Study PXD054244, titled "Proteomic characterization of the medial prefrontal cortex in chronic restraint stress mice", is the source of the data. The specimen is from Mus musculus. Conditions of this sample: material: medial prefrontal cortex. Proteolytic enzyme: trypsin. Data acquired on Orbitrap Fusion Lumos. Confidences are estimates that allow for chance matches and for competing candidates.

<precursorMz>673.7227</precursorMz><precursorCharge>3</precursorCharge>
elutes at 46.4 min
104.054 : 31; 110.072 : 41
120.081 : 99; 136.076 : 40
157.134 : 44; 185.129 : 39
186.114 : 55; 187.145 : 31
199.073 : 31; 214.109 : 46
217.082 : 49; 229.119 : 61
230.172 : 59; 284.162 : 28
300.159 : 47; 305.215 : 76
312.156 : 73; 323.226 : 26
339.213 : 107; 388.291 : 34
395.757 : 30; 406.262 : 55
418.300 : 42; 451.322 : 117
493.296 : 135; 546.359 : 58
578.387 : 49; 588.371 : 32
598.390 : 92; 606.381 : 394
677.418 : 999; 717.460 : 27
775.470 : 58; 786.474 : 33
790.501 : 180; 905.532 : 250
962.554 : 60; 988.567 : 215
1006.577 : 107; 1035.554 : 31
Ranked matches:
1. (tmtpro)-IQTQMEVVSTFK(tmtpro) 0.90
Calculated mass: 2018.1367 Da
Cleavages seen: 7 of 11
Protein match: Calcium-transporting ATPase (Atp2b3, A2ALL9)
Protein's organism: Mus musculus
Observed mass: 2018.146 Da
Residues whose order the peaks leave open: T3-Q4, M5-E6, S9-T10
Matched peaks:
104.054	M immonium
120.081	F immonium
305.215	tag ion
418.300	b1
451.322	y1
546.359	b2
598.390	y2
775.470	b4
786.474	y4
1035.554	b6